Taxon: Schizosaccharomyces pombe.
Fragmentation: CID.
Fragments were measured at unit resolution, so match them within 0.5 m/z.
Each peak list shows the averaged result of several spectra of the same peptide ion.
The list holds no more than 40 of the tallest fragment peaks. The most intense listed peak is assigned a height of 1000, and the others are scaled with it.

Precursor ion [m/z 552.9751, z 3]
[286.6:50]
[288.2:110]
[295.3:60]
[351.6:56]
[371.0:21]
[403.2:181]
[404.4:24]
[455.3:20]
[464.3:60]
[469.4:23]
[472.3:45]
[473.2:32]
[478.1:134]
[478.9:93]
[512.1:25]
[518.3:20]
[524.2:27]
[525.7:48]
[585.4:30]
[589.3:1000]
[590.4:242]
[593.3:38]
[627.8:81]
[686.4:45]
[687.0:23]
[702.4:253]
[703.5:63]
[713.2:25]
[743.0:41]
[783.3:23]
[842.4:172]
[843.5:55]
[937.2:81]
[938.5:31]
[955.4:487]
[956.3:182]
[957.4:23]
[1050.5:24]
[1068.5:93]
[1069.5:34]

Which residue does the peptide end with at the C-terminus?
Arginine, written R.

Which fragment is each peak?
- y2 +LR, 288.2
- y3 +D, 403.2
- y4 +W, 589.3
- y4(2+), 295.3
- y5 +L, 702.4
- y9(2+), 593.3
- y10(2+) +W, 686.4
- y11(2+) +L, 743.0
- b4, 472.3
- b5 +I, 585.4
- b7 +QE, 842.4
- b8 +L, 955.4
- b8(2+), 478.1
- b9 +L, 1068.5
- b10(2+) +W, 627.8
- b8-NH3, 938.5
- b8-H2O(2+), 469.4
- y3 M+1, 404.4
- y4 M+1, 590.4
- y5 M+1, 703.5
- b7 M+1, 843.5
- b8 M+1, 956.3
- b9 M+1, 1069.5

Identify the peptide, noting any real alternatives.
ATLWIQELLWDLR
Confidence: near certain, 99%

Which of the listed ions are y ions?
y2, y3, y4, y5, y9, y10 and y11.

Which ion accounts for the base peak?
The annotation at m/z 589.3 is y4, which stands for the last 4 residues (WDLR), charge 1+.

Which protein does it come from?
Adenylosuccinate lyase (ade8, O60105), residues 169 to 181.

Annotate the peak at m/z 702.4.
Ion: y5. m/z: 702.4. Corresponds to the last 5 residues (LWDLR), charge 1+.